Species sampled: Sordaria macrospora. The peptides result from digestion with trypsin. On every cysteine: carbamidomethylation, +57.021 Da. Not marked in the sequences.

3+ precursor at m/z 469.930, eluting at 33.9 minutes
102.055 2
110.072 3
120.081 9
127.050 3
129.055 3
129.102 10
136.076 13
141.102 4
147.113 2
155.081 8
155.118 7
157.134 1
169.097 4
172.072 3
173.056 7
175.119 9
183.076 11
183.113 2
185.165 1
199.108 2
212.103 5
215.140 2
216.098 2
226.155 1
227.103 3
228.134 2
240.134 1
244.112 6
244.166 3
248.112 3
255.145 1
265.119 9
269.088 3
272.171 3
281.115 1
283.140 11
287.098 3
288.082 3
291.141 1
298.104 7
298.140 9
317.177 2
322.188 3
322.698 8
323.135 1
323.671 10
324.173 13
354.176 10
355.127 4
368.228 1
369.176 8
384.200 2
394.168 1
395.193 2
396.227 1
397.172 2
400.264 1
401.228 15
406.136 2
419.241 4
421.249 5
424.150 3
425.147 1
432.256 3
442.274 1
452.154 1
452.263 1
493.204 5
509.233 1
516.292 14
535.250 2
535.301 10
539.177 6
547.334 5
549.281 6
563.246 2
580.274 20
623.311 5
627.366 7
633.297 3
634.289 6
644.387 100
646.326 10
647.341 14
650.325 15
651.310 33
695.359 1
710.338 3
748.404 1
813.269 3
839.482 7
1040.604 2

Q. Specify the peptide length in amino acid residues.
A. Residues: 13.

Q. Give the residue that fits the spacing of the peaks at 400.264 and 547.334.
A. Difference 147.070, in line with phenylalanine (F) (residue mass 147.068).

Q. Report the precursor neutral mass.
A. First m/z − 1.00728, then × 3: 1406.768 Da.

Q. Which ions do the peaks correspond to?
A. 147.113: y1 | 244.166: y2 | 400.264: y3 | 547.334: y4 | 644.387: y5 | 322.698: y5++ | 169.097: b2 | 240.134: b3 | 369.176: b4 | 580.274: b6 | 651.310: b7 | 129.102: y1-H2O | 226.155: y2-H2O | 627.366: y5-NH3 | 563.246: b6-NH3 | 633.297: b7-H2O | 634.289: b7-NH3 | 141.102: a2 | 623.311: a7 | 283.140: internal-PNA | 298.140: internal-PAE | 395.193: internal-PAEP | 396.227: internal-PNAI | 401.228: internal-PFR | 509.233: internal-PAEPN | 102.055: Imm-E | 120.081: Imm-F

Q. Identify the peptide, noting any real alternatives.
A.
1. APAEPNAIPFRPK, almost certain, 99%

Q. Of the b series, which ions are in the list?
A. b2, b3, b4, b6 and b7.